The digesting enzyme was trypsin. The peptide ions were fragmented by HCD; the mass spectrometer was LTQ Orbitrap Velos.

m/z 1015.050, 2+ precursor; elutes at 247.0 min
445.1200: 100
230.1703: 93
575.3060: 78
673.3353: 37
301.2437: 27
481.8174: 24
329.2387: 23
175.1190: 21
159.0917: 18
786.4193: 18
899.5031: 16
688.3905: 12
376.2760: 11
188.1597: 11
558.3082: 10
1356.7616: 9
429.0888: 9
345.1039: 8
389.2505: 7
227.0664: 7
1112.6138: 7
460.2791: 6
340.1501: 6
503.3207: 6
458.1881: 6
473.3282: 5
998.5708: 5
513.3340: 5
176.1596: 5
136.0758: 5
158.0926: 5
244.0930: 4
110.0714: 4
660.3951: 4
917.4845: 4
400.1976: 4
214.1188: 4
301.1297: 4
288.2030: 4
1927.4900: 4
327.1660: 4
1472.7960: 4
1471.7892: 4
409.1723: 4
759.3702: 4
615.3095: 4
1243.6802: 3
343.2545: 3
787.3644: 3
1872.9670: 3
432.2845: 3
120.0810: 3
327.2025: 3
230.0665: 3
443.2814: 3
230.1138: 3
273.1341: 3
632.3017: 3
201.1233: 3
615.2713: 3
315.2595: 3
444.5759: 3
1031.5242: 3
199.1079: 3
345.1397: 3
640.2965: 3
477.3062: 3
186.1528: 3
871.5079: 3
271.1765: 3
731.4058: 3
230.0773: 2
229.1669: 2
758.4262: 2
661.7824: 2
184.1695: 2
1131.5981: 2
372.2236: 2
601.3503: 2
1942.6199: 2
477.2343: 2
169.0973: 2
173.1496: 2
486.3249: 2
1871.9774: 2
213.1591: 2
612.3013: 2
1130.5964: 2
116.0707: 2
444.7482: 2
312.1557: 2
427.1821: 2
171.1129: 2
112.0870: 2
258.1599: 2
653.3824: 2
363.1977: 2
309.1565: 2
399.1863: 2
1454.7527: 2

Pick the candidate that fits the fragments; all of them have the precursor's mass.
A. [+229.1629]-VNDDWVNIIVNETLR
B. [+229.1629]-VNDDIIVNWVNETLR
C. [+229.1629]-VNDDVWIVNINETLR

B
Matched b and y ion counts: 10 for A, 18 for B and 9 for C.

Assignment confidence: 0.99
What each peak is:
112.0870  R-NH3 immonium
158.0926  y1-NH3
159.0917  W immonium
175.1190  y1
230.1703  cleaved tag
271.1765  y2-NH3
288.2030  y2
301.2437  a1
327.2025  IVN internal
329.2387  b1
345.1039  NDD internal
345.1397  NET internal
372.2236  y3-NH3
389.2505  y3
400.1976  VNW internal
443.2814  b2
458.1881  NDDI internal
558.3082  b3
615.3095  y5-NH3
673.3353  b4
731.4058  y6
758.4262  a5
786.4193  b5
871.5079  a6
899.5031  b6
917.4845  y7
998.5708  b7
1031.5242  y8
1112.6138  b8
1130.5964  y9
1131.5981  y9 isotope
1243.6802  y10
1356.7616  y11
1454.7527  y12-NH3
1471.7892  y12
1472.7960  y12 isotope